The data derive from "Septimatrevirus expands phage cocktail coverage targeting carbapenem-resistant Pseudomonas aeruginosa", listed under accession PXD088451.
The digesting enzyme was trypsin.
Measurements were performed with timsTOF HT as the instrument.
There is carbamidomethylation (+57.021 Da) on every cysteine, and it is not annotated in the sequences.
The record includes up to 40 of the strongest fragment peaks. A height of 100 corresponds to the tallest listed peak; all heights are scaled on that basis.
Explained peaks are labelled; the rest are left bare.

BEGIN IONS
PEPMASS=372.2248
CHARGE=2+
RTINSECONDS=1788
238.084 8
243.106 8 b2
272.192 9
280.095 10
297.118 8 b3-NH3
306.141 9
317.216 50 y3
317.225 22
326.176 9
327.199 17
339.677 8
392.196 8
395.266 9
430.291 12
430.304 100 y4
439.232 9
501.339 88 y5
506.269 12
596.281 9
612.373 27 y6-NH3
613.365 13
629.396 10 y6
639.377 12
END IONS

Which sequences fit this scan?
NQAILGK [98%]

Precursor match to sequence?
m/z (calc) = 372.2241; error = +1.8 ppm.

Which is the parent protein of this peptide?
Internal (Core) protein (A0A6M4B765, Pseudomonas phage), residues 747 to 753.